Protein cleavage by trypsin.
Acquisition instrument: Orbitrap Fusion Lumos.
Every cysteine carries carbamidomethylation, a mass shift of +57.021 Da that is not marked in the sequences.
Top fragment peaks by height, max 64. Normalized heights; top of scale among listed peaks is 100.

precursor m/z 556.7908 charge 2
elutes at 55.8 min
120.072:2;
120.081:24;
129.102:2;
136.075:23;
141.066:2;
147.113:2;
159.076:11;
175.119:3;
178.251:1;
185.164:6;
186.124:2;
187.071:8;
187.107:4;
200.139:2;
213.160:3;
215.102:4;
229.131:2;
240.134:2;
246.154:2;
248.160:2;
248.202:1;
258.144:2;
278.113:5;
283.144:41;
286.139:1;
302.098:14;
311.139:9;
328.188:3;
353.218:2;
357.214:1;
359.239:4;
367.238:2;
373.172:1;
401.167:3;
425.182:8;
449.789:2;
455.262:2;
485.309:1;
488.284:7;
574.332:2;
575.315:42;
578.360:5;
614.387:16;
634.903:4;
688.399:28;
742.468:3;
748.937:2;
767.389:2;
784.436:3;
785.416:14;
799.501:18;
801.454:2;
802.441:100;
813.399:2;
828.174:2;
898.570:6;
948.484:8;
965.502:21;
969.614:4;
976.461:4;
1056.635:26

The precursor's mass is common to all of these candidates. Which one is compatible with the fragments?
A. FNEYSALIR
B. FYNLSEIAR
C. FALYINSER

Answer: B
Matched ions (b and y): 2 for A, 10 for B and 2 for C.

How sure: 99%
Explained peaks:
| m/z | ion |
|---|---|
| 802.44 | y7 |
| 575.32 | y5 |
| 283.14 | a2 |
| 688.40 | y6 |
| 120.08 | Imm-F |
| 136.08 | Imm-Y |
| 965.50 | y8 |
| 785.42 | y7-NH3 |
| 311.14 | b2 |
| 425.18 | b3 |
| 948.48 | y8-NH3 |
| 488.28 | y4 |
| 278.11 | YN internal |
| 359.24 | y3 |
| 175.12 | y1 |
| 784.44 | y7-H2O |
| 246.15 | y2 |
| 229.13 | y2-NH3 |
Another precursor seems to contribute: DADVIVSAVGKPGLVTK, 3+, precursor 556.99. Ions: y1 147.11, b2 187.07, y2 248.16, b3 302.10, b4 401.17, y6 614.39, y8 799.50, y9 898.57, y10 969.61, y11 1056.64